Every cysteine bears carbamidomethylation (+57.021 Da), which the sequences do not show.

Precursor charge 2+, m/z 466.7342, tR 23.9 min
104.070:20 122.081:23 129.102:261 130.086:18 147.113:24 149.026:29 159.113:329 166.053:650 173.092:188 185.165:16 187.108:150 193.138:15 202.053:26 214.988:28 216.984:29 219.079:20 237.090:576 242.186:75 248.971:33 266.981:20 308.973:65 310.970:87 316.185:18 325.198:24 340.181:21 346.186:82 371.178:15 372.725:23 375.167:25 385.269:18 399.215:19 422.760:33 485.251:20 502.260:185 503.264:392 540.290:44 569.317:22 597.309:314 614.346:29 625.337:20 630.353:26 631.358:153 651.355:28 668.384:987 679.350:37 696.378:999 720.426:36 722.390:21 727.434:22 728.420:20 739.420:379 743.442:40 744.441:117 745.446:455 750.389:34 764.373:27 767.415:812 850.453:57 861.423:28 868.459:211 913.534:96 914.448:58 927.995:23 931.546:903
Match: APRTNGVAM[Oxidation]
Estimated confidence: almost certain, 99%
Precursor error: -0.8 ppm
Cleavages seen: 7 of 8
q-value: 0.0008
Taxon: Homo sapiens
Measured neutral mass: 931.454 Da
Residues the ladder does not order: T4-N5
Assignments:
104.070 20 unknown
122.081 23 unknown
129.102 261 unknown
130.086 18 unknown
147.113 24 unknown
149.026 29 unknown
159.113 329 unknown
166.053 650 y1
173.092 188 y2-CH4SO
185.165 16 unknown
187.108 150 unknown
193.138 15 unknown
202.053 26 unknown
214.988 28 unknown
216.984 29 unknown
219.079 20 y2-H2O
237.090 576 y2
242.186 75 unknown
248.971 33 unknown
266.981 20 unknown
308.973 65 unknown
310.970 87 unknown
316.185 18 unknown
325.198 24 b3
340.181 21 b7-NH3++
346.186 82 unknown
371.178 15 unknown
372.725 23 unknown
375.167 25 y4-H2O
385.269 18 unknown
399.215 19 unknown
422.760 33 unknown
485.251 20 unknown
502.260 185 unknown
503.264 392 unknown
540.290 44 b5
569.317 22 a6
597.309 314 b6
614.346 29 unknown
625.337 20 internal PRTNGV
630.353 26 unknown
631.358 153 unknown
651.355 28 unknown
668.384 987 a7
679.350 37 b7-NH3
696.378 999 b7
720.426 36 unknown
722.390 21 unknown
727.434 22 unknown
728.420 20 unknown
739.420 379 a8
743.442 40 unknown
744.441 117 unknown
745.446 455 unknown
750.389 34 b8-NH3
764.373 27 y7
767.415 812 b8
850.453 57 unknown
861.423 28 y8
868.459 211 unknown
913.534 96 unknown
914.448 58 unknown
927.995 23 unknown
931.546 903 unknown

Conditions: Sample organism: Homo sapiens. Enzyme: none (no digestion step). The mass spectrometer used for acquisition was Orbitrap Fusion Lumos.